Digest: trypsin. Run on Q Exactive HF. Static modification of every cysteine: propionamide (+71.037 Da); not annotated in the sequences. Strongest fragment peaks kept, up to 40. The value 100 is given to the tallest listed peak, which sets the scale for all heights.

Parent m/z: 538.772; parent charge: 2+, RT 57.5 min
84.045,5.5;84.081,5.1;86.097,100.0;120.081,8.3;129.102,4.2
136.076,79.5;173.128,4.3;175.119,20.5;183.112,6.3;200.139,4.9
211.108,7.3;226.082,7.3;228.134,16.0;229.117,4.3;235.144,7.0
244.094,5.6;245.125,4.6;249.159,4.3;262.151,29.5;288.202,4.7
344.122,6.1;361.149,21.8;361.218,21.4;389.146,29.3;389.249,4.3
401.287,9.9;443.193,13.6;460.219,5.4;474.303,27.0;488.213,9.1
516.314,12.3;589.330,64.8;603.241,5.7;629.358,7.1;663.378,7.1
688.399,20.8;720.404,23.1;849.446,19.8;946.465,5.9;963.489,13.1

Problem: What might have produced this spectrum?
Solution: [-17.0265]-QNYVDLVSR
Posterior probability: 0.99

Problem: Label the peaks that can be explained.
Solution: 84.045 -> a1, 86.097 -> imm L/I, 136.076 -> imm Y, 175.119 -> y1, 226.082 -> b2, 229.117 -> DL internal, 245.125 -> y2-NH3, 262.151 -> y2, 361.149 -> a3, 361.218 -> y3, 389.146 -> b3, 460.219 -> a4, 474.303 -> y4, 488.213 -> b4, 589.330 -> y5, 603.241 -> b5, 688.399 -> y6
Probable second peptide in the scan: INEGFDLLR (2+, m/z 538.79): 228.134 -> b2, 288.202 -> y2, 401.287 -> y3, 516.314 -> y4, 663.378 -> y5, 720.404 -> y6, 849.446 -> y7, 963.489 -> y8